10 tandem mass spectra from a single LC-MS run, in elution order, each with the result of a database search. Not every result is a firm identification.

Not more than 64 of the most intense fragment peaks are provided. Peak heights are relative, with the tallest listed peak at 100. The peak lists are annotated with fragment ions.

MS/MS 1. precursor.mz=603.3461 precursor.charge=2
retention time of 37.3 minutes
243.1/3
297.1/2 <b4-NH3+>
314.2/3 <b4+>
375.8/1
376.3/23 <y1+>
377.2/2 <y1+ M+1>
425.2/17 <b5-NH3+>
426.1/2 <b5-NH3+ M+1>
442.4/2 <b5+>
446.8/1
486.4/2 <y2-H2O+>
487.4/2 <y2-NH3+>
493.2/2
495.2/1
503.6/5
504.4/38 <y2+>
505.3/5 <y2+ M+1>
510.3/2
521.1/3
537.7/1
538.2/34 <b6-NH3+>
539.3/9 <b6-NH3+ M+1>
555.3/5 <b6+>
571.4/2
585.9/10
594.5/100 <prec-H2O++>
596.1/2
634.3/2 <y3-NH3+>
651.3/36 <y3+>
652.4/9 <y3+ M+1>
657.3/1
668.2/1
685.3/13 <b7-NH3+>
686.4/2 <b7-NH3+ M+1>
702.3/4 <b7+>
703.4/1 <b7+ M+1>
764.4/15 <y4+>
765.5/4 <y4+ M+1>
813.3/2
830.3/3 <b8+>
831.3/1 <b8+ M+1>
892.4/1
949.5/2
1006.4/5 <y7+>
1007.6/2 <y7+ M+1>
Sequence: QAGGQLFQK(+229.16)
Assignment confidence: near certain
Competing matches: none found
Modified residues: a TMT 6/10/11-plex tag on K9; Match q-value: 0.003

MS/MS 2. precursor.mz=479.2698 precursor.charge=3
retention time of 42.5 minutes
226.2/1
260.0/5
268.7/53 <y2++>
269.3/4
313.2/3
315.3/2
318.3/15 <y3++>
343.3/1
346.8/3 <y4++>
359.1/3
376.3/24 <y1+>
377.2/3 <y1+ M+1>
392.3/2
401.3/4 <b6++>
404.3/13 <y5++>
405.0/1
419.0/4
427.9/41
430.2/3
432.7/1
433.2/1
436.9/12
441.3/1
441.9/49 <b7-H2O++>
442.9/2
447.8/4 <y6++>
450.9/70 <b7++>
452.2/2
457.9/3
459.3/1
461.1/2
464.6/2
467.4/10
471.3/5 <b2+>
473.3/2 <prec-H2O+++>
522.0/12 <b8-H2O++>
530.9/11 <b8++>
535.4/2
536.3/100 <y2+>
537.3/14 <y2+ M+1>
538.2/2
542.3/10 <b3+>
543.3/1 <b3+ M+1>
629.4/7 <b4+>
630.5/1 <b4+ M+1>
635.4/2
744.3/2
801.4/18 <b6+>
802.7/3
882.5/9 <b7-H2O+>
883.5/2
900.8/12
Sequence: (+229.16)-LQASN(+0.98)GVC(+57.02)K(+229.16)
Assignment confidence: near certain
Competing matches: none found
Modified residues: a TMT 6/10/11-plex tag on the N-terminus, deamidation on N5, carbamidomethylation on C8 and a TMT 6/10/11-plex tag on K9; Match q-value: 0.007; From protein: 50S ribosomal protein L10 (rplJ, B1X4C7)

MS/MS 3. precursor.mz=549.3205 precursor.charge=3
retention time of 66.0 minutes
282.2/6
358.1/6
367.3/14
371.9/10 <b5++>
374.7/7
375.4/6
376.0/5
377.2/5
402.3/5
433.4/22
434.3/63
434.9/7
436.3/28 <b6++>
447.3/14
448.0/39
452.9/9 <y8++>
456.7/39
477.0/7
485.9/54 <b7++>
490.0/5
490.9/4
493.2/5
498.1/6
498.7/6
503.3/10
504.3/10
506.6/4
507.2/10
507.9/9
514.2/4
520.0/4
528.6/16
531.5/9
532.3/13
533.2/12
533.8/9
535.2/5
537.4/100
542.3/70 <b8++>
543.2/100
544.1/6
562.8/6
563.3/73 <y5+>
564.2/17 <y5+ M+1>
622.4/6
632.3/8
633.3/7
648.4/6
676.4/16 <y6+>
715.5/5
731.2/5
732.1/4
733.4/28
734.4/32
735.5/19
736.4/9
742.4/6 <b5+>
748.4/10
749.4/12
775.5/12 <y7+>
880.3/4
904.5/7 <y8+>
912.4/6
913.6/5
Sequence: K(+229.16)GDLVEVLPGYAR
Assignment confidence: toss-up
Competing matches: none found

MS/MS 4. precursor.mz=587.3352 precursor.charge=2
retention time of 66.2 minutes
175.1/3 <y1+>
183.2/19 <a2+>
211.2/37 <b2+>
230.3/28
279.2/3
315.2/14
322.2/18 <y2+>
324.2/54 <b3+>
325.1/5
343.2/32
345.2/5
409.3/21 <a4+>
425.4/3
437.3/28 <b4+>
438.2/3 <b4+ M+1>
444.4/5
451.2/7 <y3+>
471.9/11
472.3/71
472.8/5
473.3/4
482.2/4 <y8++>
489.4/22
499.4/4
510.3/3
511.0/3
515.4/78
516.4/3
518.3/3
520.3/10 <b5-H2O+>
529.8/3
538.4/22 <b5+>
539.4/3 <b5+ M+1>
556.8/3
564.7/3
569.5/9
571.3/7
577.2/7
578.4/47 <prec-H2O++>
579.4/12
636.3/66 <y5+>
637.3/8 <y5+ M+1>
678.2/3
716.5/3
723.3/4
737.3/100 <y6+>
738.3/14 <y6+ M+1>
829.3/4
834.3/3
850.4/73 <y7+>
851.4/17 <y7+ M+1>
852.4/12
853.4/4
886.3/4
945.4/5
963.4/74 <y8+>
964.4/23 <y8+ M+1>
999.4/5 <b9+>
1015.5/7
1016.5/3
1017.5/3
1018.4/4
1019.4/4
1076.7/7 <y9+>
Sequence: PLLLTGQEFR
Assignment confidence: near certain
Competing matches: none found
Modified residues: none; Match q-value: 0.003; From protein: NAD(P)H-quinone oxidoreductase subunit N, organellar chromatophore (ndhN, B1X509)

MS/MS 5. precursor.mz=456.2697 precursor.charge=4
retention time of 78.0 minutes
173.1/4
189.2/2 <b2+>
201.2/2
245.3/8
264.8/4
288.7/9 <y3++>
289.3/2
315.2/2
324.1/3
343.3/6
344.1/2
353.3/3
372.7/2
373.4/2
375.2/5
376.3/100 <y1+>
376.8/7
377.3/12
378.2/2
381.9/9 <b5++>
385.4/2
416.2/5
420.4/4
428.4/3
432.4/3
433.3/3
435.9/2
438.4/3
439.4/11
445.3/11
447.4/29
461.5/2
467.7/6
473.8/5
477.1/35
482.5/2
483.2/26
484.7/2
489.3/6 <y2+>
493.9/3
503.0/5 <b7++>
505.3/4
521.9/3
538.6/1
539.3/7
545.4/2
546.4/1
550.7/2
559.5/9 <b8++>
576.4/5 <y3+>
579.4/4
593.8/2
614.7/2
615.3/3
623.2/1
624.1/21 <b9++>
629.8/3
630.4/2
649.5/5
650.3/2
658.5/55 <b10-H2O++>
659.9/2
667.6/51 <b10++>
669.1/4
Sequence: STK(+229.16)TDEILESLK(+229.16)
Assignment confidence: near certain
Competing matches: none found
Modified residues: a TMT 6/10/11-plex tag on K3 and a TMT 6/10/11-plex tag on K12; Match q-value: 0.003

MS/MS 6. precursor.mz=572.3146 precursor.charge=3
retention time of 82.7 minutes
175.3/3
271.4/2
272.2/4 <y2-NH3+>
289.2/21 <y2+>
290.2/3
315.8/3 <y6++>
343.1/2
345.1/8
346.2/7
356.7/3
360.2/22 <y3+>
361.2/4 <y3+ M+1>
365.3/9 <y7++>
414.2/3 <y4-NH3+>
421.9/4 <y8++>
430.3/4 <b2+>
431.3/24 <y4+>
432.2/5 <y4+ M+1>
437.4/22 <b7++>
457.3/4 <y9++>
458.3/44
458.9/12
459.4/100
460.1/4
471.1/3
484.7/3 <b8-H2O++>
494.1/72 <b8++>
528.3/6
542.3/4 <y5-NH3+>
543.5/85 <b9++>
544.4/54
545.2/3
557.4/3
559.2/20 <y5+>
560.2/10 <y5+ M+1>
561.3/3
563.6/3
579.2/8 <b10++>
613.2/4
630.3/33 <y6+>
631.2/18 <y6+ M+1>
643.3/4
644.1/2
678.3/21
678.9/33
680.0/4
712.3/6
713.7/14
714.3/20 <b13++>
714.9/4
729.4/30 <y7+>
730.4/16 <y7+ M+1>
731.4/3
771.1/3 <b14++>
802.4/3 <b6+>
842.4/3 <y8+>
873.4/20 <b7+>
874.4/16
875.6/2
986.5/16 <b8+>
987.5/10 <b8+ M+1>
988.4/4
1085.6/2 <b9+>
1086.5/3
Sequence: (+229.16)-ISAN(+0.98)ADAIVAQAANR
Assignment confidence: very likely
Competing matches: none found
Modified residues: a TMT 6/10/11-plex tag on the N-terminus and deamidation on N4; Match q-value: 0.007

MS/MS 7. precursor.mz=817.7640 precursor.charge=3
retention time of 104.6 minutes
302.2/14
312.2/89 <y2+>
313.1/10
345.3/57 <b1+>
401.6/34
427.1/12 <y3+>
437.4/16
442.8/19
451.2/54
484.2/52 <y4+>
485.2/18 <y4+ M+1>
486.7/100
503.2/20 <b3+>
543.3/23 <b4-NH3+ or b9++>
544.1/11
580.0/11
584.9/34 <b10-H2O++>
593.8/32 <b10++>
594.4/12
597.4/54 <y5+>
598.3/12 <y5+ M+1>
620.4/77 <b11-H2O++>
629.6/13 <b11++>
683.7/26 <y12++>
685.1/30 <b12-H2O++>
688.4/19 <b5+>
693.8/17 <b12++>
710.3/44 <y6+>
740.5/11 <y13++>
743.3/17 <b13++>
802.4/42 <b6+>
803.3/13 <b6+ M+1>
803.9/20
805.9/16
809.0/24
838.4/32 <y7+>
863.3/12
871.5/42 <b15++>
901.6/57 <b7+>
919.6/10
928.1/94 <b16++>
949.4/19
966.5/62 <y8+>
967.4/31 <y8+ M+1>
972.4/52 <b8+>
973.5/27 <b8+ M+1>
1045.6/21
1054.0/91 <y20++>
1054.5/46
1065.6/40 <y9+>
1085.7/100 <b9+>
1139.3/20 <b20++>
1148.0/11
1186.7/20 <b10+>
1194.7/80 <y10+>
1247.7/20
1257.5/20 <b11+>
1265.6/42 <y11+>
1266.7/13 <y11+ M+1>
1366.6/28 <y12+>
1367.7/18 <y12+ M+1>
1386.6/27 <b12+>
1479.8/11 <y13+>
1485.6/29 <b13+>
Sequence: (+229.16)-N(+0.98)SAGQNVALTAEVQQLLGDHR
Assignment confidence: very likely
Competing matches: none found
Modified residues: a TMT 6/10/11-plex tag on the N-terminus and deamidation on N1; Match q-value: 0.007

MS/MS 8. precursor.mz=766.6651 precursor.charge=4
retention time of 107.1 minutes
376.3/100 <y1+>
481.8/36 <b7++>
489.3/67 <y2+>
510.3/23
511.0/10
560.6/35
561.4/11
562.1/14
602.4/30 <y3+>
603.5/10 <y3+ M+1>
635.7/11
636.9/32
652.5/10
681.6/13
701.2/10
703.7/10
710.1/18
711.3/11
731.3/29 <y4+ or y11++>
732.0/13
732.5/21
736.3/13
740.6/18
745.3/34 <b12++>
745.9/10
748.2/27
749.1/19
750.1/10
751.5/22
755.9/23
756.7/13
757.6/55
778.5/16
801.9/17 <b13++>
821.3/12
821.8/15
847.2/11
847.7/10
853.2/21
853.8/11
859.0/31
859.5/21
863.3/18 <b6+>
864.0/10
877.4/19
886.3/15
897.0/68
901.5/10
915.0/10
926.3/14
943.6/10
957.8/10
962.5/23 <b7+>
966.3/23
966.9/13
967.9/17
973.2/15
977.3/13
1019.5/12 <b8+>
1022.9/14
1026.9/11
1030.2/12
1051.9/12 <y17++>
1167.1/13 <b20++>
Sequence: (+229.16)-AFQDTAVGLNN(+0.98)QLSSQSNQVEILK(+229.16)
Assignment confidence: toss-up
Competing matches: (+229.16)-AFQDTAVGLN(+0.98)NQLSSQSNQVEILK(+229.16) - long shot

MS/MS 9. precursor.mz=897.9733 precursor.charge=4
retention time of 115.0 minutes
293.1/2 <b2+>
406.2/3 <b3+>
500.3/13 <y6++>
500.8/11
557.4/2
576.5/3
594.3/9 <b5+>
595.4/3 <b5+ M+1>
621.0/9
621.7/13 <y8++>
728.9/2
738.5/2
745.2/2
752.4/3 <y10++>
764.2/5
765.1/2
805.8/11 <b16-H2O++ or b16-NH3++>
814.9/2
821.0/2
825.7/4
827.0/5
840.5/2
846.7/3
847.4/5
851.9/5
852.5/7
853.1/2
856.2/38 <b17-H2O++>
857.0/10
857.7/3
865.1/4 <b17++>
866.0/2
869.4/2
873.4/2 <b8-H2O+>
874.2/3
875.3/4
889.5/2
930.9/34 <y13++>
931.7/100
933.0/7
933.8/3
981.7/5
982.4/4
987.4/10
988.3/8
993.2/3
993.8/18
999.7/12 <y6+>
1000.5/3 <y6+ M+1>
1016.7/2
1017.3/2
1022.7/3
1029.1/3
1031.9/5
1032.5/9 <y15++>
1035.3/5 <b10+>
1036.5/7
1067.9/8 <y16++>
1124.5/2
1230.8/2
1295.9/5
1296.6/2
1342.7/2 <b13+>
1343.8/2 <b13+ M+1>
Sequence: YELTSPEAGSPPILATTPIFDM(+15.99)ELPQRLEK(+229.16)
Assignment confidence: very likely
Competing matches: none found
Modified residues: oxidation on M22 and a TMT 6/10/11-plex tag on K30; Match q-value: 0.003; From protein: ATP-dependent zinc metalloprotease FtsH (ftsH, B1X3R4)

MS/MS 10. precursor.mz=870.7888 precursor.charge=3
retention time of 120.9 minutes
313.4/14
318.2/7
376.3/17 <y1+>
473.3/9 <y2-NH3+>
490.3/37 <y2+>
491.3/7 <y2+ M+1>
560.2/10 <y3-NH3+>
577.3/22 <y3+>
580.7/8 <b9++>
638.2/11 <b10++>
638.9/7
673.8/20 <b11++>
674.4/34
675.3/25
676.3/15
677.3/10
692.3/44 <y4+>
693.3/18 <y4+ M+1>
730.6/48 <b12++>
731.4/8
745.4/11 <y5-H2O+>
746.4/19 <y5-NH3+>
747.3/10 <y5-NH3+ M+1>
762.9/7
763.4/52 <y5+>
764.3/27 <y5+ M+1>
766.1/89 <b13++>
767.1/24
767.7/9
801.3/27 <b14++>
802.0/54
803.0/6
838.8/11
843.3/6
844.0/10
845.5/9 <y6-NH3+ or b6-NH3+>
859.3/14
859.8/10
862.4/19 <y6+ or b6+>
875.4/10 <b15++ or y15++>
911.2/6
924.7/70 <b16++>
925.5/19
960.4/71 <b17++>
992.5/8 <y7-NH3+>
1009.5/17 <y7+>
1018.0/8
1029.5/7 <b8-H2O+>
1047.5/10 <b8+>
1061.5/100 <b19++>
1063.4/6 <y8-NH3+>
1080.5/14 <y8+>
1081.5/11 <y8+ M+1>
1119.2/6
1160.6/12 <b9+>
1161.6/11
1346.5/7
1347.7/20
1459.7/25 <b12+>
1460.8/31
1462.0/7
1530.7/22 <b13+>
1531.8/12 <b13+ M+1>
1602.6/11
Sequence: (+229.16)-GEFIN(+0.98)AGQIDALAAM(+15.99)VADSNK(+229.16)
Assignment confidence: toss-up
Competing matches: (+229.16)-GEFINAGQ(+0.98)IDALAAM(+15.99)VADSNK(+229.16) - long shot
Localization is not certain.

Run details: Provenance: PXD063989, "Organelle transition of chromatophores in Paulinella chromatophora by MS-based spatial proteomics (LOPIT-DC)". Organism: Paulinella chromatophora. Spatial proteomics (LOPIT-DC) of the amoeba Paulinella chromatophora to map protein localisation, including the recently acquired photosynthetic chromatophore organelle. Four independent cultures were lysed and fractionated by differential ultracentrifugation into 10 fractions plus whole cell lysate, which were TMT-labelled and pooled per replicate. Conditions of this sample: material: cells; channels: 10 differential centrifugation fractions plus whole cell lysate. Digested with trypsin. Acquisition: CID on Orbitrap Fusion Lumos. Fragments were measured at unit resolution, so match them within 0.5 m/z.